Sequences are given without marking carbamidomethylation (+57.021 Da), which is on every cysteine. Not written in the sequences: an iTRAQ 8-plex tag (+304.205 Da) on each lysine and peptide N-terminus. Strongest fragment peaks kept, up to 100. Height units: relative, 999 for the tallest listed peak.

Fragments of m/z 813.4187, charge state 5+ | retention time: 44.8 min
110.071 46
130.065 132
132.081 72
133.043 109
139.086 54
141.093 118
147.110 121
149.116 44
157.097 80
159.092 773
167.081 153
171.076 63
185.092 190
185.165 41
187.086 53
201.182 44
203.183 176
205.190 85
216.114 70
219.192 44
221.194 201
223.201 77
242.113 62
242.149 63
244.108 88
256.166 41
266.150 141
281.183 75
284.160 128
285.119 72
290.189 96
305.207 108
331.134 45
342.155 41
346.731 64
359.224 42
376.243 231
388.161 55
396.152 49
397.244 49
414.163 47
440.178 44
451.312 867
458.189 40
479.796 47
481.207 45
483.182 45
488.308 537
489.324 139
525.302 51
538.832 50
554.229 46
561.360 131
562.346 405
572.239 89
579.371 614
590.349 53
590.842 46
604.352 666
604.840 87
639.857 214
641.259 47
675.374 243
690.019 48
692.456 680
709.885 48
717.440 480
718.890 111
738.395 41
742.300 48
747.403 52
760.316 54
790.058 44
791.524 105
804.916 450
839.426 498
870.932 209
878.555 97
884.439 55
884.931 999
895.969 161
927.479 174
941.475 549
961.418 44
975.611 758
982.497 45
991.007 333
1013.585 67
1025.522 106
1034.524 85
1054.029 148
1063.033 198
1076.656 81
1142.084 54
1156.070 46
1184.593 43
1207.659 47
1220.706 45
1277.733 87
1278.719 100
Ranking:
1. AIDIPAQGHAASGDCIVSGWGTTSEGGSTPSVLQK (very strong)
Modified residues: only the fixed ones; Formula: C160[13C]14H280N48[15N]2O59S; Monoisotopic mass: 4062.0578 Da; Precursor mass error: -0.2 ppm; Backbone bonds with an ion: 27 of 34; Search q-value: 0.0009; Neutral mass: 4062.057 Da; Order taken from the database: P5-Q7, G8-H9, T22-E25, G27-S28
Identified fragments: 884.931: b15^2+ | 451.312: y1 | 159.092: immonium W | 975.611: y6 | 692.456: y3 | 604.352: b3 | 579.371: y2 | 941.475: b16^2+ | 488.308: y6^2+ | 717.440: b4 | 804.916: b14^2+ | 562.346: y2-NH3 | 991.007: b17^2+ | 675.374: b11^2+ | 376.243: b1 | 639.857: b10^2+ | 1063.033: b19^2+ | 185.092: internal PS | 167.081: internal PS-H2O | 1054.029: b19-H2O^2+ | 266.150: internal PSV-H2O | 489.324: b2 | 561.360: y2-H2O | 284.160: internal PSV | 718.890: b12^2+ | 133.043: immonium C(cam) | 1025.522: b18-H2O^2+ | 791.524: y4 | 1278.719: b10 | 878.555: y5 | 290.189: y2^2+ | 244.108: internal GW | 1277.733: y10 | 1034.524: b18^2+ | 1076.656: y7 | 157.097: internal PS-CO | 216.114: internal GW-CO | 1013.585: b7 | 346.731: y3^2+ | 242.149: internal LQ | 388.161: internal SGWG | 747.403: b13^2+ | 525.302: internal PSVLQ | 538.832: y7^2+ | 397.244: internal PSVL | 709.885: b12-H2O^2+ | 1207.659: b9 | 479.796: y6-NH3^2+ | 1156.070: b20^2+ | 110.071: immonium H | 982.497: b17-NH3^2+ | 1220.706: y9 | 1184.593: b21^2+ | 738.395: b13-H2O^2+

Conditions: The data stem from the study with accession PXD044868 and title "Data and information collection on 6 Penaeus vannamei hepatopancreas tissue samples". The sample was sourced from Penaeus vannamei. Recorded for this sample: material: hepatopancreas; treatment: white spot syndrome virus infection; time: 12 h post infection. The protease used was trypsin. Instrument for these spectra: Q Exactive HF.